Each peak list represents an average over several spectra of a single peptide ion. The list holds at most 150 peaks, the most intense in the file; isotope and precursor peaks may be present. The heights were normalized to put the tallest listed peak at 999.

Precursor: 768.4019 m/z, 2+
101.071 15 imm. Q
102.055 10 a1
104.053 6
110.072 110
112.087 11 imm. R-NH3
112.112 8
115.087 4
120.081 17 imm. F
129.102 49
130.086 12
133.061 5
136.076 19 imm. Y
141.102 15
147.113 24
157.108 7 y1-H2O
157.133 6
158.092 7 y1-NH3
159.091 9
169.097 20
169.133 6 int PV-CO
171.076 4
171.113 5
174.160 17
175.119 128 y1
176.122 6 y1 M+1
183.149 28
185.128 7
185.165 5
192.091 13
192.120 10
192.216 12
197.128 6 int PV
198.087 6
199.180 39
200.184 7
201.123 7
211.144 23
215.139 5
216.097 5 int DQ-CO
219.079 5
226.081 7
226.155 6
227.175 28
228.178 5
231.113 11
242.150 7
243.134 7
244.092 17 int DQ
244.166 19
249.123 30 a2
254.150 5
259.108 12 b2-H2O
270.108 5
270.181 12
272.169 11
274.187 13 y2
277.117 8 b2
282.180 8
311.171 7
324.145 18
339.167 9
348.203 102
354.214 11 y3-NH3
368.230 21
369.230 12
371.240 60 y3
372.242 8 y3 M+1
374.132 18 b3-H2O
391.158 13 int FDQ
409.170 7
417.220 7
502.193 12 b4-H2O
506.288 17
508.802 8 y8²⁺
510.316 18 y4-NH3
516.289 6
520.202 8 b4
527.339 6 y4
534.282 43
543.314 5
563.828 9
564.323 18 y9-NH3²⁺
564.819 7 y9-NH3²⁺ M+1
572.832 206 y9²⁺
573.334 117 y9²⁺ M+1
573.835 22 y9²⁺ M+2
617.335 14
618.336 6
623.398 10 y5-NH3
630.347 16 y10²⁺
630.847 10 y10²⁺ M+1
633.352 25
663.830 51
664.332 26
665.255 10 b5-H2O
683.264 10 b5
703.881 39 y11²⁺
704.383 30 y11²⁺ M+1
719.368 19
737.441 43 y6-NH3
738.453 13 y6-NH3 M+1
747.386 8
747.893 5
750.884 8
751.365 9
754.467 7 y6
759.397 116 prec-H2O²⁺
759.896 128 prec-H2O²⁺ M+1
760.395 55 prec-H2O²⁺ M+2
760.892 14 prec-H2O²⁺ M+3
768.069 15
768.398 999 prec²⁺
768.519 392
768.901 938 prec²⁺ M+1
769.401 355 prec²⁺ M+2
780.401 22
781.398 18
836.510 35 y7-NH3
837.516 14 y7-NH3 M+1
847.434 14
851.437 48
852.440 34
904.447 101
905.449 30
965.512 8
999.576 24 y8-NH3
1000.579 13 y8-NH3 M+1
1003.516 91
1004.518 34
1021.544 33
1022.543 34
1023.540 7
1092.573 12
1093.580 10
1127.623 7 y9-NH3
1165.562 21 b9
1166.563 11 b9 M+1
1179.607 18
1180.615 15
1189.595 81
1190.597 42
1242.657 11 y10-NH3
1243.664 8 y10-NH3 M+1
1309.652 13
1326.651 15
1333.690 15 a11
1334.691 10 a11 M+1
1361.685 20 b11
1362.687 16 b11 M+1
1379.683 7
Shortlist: {"EFDQYVNLRPVR": "99%"}
Modifications: none; Chemical formula: C69H106N20O20; Calculated monoisotopic mass: 1534.7892 Da; Bond coverage: 10 of 11; Protein: D-malate dehydrogenase [decarboxylating] (dmlA, P76251); Position in protein: 99-110

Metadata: This sample is of Escherichia coli origin. Fragmentation | HCD.